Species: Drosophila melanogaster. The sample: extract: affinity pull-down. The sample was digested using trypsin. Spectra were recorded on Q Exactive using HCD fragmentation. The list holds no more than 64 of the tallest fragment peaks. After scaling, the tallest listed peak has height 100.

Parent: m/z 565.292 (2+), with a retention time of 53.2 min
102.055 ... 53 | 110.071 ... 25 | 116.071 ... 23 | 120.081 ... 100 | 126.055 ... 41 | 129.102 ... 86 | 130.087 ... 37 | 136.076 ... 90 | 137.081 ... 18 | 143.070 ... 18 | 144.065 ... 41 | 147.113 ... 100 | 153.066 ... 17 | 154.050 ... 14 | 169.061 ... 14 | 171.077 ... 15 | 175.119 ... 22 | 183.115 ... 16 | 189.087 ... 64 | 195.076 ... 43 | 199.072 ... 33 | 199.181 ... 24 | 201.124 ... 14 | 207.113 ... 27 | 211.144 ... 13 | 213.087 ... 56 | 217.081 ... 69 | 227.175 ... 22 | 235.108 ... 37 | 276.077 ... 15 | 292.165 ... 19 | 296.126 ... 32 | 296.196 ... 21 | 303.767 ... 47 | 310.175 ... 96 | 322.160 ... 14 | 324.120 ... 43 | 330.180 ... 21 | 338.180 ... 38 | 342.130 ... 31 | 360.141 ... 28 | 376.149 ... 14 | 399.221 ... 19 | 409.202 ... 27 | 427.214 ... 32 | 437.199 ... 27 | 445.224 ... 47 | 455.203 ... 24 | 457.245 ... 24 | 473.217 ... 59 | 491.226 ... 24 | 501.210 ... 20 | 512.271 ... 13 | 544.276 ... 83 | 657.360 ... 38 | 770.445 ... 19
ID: (ac)-TSEIISFYK
Probability correct: 99%
PTMs: acetylation on the N-terminus | Matched intensity: 62%
Peak assignments:
102.055: imm(E)
116.071: a(1)
120.081: imm(F)
129.102: y(1)-H2O
130.087: y(1)-NH3
136.076: imm(Y)
137.081: imm(Y) isotope
144.065: b(1)
147.113: y(1)
183.115: int IS-H2O
189.087: int SE-CO
199.072: int SE-H2O
199.181: int II-CO
201.124: int IS
207.113: int SF-CO
213.087: b(2)-H2O
217.081: int SE
227.175: int II
235.108: int SF
292.165: y(2)-H2O
310.175: y(2)
342.130: b(3)-H2O
360.141: b(3)
457.245: y(3)
544.276: y(4)
657.360: y(5)
770.445: y(6)